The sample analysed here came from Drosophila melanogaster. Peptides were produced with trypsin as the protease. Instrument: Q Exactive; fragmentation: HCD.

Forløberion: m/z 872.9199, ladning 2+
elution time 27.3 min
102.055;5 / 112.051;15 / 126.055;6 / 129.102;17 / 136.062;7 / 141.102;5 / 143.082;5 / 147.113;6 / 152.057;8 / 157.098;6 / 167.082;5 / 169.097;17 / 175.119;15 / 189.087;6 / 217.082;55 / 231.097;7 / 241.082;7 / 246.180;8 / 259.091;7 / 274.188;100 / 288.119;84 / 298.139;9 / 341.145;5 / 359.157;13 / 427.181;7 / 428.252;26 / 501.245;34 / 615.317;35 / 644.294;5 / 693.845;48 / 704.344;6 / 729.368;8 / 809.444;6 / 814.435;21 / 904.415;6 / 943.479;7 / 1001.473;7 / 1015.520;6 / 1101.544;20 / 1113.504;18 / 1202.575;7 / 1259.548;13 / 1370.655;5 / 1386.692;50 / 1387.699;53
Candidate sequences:
#1 SEAAPSTSAEAKPEDVR (0.99)
Calculated monoisotopic mass: 1743.8275 Da | Intensity explained: 72% | Bonds covered: 9 of 16 | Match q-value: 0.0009 | Neutral mass: 1743.825 Da | Order not shown by the fragments: S1-E2, P5-T7, S8-A9, A11-K12, P13-D15
Matched peaks:
  274.188 y2
  288.119 b3
  217.082 b2
  1387.699 y13 iso1
  1386.692 y13
  693.845 y13++
  615.317 y5
  814.435 y7
  1101.544 y10
  1113.504 b12-NH3
  169.097 int. AP
  175.119 y1
  359.157 b4
  729.368 y14++
  943.479 y8
  189.087 a2
  644.294 b7
  141.102 int. AP-CO
  102.055 imm E
  143.082 int. AA
  341.145 b4-H2O